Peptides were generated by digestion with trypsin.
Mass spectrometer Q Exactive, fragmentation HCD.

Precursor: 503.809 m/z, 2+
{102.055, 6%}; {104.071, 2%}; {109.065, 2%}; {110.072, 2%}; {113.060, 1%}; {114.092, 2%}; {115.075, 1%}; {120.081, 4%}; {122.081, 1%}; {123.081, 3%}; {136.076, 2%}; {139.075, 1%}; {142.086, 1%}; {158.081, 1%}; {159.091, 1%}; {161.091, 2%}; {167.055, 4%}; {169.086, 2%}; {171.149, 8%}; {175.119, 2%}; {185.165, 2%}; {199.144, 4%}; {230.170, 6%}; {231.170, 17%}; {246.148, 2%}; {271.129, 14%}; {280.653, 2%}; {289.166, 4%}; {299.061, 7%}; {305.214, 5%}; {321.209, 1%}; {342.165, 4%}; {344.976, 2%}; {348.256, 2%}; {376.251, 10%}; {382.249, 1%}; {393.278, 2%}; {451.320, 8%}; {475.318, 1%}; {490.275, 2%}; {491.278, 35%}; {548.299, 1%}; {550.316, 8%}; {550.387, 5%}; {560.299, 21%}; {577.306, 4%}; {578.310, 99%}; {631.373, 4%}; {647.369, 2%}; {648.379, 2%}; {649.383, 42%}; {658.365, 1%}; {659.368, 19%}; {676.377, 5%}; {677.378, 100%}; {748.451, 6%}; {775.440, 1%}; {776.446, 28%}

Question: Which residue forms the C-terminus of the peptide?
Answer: It is leucine or isoleucine (L/I).

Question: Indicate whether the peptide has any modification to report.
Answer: Yep: a TMTpro tag on the N-terminus.

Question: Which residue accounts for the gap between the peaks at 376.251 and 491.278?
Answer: Gap 115.027: aspartate (D), residue mass 115.027.

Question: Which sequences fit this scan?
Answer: [TMTpro]-ADSVVVL
Estimated confidence: 90%
Could also be: none close

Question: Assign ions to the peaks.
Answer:
231.170 → y2
376.251 → b1
491.278 → b2
578.310 → b3
677.378 → b4
776.446 → b5
114.092 → y1-H2O
560.299 → b3-H2O
659.368 → b4-H2O
348.256 → a1
550.316 → a3
649.383 → a4
748.451 → a5
171.149 → internal VV-CO
199.144 → internal VV
305.214 → intact tag

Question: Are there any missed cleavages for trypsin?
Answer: No missed cleavages.